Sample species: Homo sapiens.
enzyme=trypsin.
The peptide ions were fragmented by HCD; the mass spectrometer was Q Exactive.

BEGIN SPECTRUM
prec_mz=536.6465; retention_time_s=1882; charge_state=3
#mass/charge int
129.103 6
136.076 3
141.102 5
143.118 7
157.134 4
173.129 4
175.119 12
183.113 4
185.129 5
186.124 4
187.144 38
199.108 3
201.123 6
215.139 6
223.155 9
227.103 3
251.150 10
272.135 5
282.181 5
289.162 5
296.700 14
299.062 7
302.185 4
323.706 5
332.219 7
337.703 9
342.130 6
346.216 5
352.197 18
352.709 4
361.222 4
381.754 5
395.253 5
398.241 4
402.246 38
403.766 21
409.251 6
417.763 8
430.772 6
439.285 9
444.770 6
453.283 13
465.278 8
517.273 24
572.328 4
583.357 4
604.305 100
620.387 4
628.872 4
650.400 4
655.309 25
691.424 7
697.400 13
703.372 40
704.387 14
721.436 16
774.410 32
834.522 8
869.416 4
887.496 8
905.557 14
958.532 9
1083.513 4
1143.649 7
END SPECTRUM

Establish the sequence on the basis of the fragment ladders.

A neutral mass of 1606.918 Da follows from the precursor at m/z 536.6465 with charge 3+.

y series, read from the C-terminus, beginning at water plus a proton (19.018):
y1 175.119: +156.101 = R
y2 289.162: +114.043 = N
y3 402.246: +113.084 = L/I
y4 517.273: +115.027 = D
y5 604.305: +87.032 = S
y6 703.372: +99.067 = V
y7 774.410: +71.038 = A
y8 887.496: +113.086 = L/I
y9 958.532: +71.036 = A
y10 1143.649: +185.117 = K(+57.02)
Gap from the last y ion to MH+: 464.28 = a gap, not read here

From the N-terminus, the b series, with one proton (1.007) as its origin:
b2 215.139: +214.132 = a gap, perhaps L/I + T
b3 352.197: +137.058 = H
b4 465.278: +113.081 = L/I
b5 650.400: +185.122 = K(+57.02)
b6 721.436: +71.036 = A
b7 834.522: +113.086 = L/I
b8 905.557: +71.035 = A

Reading, N- to C-terminus: (214.132 Da)HLK[Carbamidomethyl]ALAVSDLNR (unresolved stretches are given as masses). Each L may be isoleucine.

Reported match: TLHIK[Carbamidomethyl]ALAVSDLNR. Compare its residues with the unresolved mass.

214.132: TL, 214.132 by calculation
Total: 1606.915 Da calculated, 1606.918 Da from the precursor.

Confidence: fairly confident
Fragment assignments:
internal AL-CO: 157.134
y1: 175.119
internal AL: 185.129
a2: 187.144
b2: 215.139
internal LH-CO: 223.155
internal LH: 251.150
y2-NH3: 272.135
y2: 289.162
b3: 352.197
b6-NH3++: 352.709
b6++: 361.222
y3: 402.246
b7-NH3++: 409.251
b7++: 417.763
b8-NH3++: 444.770
b8++: 453.283
b4: 465.278
y4: 517.273
y10++: 572.328
y5: 604.305
y11++: 628.872
b5: 650.400
y12++: 697.400
y6: 703.372
b6: 721.436
y7: 774.410
b7: 834.522
y8: 887.496
b8: 905.557
y9: 958.532
y10: 1143.649